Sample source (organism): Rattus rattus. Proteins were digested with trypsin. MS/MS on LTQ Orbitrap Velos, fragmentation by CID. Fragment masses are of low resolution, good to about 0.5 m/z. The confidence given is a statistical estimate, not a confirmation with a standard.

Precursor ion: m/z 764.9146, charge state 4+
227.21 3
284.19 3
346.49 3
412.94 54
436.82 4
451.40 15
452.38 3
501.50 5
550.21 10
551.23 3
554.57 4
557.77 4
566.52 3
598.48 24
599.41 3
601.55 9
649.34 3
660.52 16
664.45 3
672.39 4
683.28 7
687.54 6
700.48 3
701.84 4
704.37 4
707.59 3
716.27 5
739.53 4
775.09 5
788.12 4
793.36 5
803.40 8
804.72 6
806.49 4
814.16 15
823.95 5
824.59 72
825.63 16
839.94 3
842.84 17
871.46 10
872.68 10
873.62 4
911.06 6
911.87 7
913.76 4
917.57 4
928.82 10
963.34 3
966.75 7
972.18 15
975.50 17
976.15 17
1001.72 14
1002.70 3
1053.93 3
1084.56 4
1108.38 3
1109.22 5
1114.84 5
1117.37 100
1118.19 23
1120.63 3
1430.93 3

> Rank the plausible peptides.
1. (+304.21)-ELLVIELSDNPGVHEPGEPEFK(+304.21) (confident)

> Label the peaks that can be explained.
412.94 → y4^2
451.40 → y1
452.38 → y1 13C
554.57 → y7^2
598.48 → y2
599.41 → y2 13C
601.55 → b8^2
660.52 → b3
687.54 → y9^2
806.49 → y4-H2O
814.16 → y12^2
824.59 → y4
825.63 → y4 13C
842.84 → b13^2
911.06 → b14^2
928.82 → y14^2
972.18 → y15^2
975.50 → b15^2
1001.72 → b6
1002.70 → b6 13C
1114.84 → b7
1117.37 → b18^2
1430.93 → b10

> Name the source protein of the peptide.
Carboxypeptidase E (Cpe, P15087, Rattus norvegicus), residues 87 to 108.

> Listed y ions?
y1, y2, y4, y7, y9, y12, y14 and y15.

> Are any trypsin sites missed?
None were missed.

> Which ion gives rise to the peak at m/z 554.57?
The peak at m/z 554.57 belongs to y7^2, i.e. the last 7 residues (PGEPEFK), charge 2+.